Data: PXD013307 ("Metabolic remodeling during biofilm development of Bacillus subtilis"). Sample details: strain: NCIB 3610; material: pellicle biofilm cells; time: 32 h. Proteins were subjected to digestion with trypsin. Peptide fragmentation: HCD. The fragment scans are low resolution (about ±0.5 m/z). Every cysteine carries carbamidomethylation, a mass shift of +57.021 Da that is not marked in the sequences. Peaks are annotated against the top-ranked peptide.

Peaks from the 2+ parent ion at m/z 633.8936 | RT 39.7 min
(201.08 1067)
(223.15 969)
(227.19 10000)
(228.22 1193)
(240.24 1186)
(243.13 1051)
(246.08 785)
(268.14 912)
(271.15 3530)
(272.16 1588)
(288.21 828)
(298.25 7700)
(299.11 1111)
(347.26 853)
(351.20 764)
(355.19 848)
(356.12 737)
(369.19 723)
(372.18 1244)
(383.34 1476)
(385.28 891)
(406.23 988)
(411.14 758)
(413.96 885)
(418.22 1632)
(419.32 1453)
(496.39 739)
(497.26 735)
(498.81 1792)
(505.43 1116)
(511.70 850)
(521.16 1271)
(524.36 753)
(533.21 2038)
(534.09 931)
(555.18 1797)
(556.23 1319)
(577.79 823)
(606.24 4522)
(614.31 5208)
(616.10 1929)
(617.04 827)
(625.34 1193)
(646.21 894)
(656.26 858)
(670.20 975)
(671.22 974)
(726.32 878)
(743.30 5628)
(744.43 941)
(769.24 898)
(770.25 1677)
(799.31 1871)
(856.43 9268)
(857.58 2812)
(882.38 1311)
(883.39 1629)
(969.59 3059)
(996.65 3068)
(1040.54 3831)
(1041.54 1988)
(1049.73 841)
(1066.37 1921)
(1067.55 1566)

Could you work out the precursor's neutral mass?
Neutral mass = 2 × (m/z − 1.00728) = 1265.773 Da.

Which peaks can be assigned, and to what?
{"y2 +VK": 246.08, "y3 +T": 347.26, "y4 +A": 418.22, "y6 +PV": 614.31, "y8 +GQ": 799.31, "y9 +G": 856.43, "y10 +I": 969.59, "y11 +A": 1040.54, "b2 +LL": 227.19, "b3 +A": 298.25, "b4 +I": 411.14, "a4": 383.34, "y9 isotope": 857.58, "y11 isotope": 1041.54}

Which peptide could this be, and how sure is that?
LLAIGGQPVATVK
Estimated probability: 0.99